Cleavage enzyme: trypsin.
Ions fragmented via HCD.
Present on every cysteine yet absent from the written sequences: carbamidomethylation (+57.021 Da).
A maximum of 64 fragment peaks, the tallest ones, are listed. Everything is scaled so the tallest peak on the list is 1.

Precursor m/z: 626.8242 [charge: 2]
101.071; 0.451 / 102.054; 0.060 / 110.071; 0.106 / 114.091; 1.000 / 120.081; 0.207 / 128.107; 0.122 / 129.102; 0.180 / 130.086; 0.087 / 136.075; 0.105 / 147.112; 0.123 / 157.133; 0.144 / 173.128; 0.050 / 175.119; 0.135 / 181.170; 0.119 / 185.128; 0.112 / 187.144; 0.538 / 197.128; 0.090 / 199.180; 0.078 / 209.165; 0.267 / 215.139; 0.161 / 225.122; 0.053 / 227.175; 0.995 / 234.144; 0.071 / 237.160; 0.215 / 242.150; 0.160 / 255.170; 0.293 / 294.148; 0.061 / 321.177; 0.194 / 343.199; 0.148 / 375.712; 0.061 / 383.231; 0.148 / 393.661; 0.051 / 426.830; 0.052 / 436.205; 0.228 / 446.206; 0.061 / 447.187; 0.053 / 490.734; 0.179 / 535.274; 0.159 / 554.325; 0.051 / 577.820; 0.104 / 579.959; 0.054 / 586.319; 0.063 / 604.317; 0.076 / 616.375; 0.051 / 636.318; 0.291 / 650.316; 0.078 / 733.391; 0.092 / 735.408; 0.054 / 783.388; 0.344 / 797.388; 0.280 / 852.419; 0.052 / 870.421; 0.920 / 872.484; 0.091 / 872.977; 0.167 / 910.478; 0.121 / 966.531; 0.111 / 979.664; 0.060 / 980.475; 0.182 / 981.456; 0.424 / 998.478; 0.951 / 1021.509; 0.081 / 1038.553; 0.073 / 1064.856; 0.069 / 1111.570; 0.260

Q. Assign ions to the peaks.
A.
101.071  Imm-Q
114.091  a1
120.081  Imm-F
129.102  y1-18
130.086  y1-17
147.112  y1
227.175  a2
234.144  y2
237.160  b2-18
242.150  int LQ
255.170  b2
321.177  y3
383.231  b3
436.205  y4
490.734  y9-18(2+)
535.274  y5
636.318  y6
783.388  y7
852.419  y8-18
870.421  y8
980.475  y9-18
981.456  y9-17
998.478  y9
1111.570  y10

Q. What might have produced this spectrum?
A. [Acetyl]-VLQSFTVDSSK
ID confidence: secure, 99%

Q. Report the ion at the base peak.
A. The peak at m/z 114.091 is a1: the first residue (V), charge 1+, minus CO.

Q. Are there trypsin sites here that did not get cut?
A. There are none.

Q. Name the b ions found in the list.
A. b2 and b3.

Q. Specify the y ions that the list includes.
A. y1, y2, y3, y4, y5, y6, y7, y8, y9 and y10.